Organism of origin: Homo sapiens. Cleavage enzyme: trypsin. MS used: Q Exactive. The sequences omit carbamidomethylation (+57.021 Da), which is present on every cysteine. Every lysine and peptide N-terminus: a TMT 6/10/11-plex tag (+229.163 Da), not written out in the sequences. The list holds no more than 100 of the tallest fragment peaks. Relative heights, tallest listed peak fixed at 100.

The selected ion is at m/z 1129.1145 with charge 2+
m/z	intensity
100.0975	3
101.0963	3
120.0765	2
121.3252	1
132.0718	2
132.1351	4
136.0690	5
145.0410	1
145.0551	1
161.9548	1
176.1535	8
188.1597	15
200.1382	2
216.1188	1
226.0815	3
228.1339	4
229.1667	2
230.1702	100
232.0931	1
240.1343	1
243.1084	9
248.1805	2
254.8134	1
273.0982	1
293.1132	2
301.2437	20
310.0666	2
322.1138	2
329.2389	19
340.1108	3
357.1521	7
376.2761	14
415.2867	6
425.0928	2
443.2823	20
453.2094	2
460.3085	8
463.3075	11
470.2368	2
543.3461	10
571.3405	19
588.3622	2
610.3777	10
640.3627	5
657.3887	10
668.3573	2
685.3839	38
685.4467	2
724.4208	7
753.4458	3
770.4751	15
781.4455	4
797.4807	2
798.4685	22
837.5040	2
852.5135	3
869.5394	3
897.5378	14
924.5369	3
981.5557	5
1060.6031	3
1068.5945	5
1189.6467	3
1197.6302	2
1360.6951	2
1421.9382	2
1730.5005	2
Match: VNQNLVYESGSLNFSK
Probability correct: 0.99
Elemental formula: C95[13C]8H163N23[15N]2O31; Calculated mass: 2256.2156 Da; Bond coverage: 15 of 15; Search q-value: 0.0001; From protein: Apolipoprotein B-100 (APOB, P04114)
Assignments:
int NL-28	200.14
int NL	228.13
tag ion	230.17
int SGS	232.09
int NQ	243.11
int YE	293.11
a1	301.24
b1	329.24
int NQN	357.15
y1	376.28
a2	415.29
b2	443.28
y2	463.31
int NQNL	470.24
a3	543.35
b3	571.34
y3	610.38
a4	657.39
b4-17	668.36
b4	685.38
y4	724.42
a5	770.48
b5-17	781.45
b5	798.47
y5	837.50
a6	869.54
b6	897.54
y6	924.54
y7	981.56
b7	1060.60
y8	1068.59
b8	1189.65
y9	1197.63
y10	1360.70